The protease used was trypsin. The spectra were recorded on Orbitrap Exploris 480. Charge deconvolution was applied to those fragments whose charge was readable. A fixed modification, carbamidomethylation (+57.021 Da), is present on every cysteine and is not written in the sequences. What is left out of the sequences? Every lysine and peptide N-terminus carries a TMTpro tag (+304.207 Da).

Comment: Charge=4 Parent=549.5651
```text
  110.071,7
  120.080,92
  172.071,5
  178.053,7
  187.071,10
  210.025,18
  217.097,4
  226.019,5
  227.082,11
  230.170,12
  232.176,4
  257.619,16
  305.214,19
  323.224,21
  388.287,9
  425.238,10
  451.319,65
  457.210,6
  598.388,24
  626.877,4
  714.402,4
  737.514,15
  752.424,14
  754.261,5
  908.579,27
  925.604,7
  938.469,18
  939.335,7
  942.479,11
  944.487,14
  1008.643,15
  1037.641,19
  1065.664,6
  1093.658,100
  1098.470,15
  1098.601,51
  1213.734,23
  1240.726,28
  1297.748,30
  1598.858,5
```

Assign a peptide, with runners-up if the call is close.
KGNQGFGEGNFK
Probability correct: 0.99

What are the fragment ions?
immonium F 120.080; int. GN 172.071; int. GE 187.071; cleaved tag 305.214; y1 451.319; y2 598.388; b1 737.514; y4-NH3 752.424; b3 908.579; a5 1065.664; b5 1093.658; b6 1240.726; b7 1297.748

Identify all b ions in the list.
b1, b3, b5, b6 and b7.

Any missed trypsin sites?
Missed cleavage count: 1; located after K1.

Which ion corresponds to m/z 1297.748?
m/z 1297.748 is b7: the first 7 residues (KGNQGFG), charge 1+.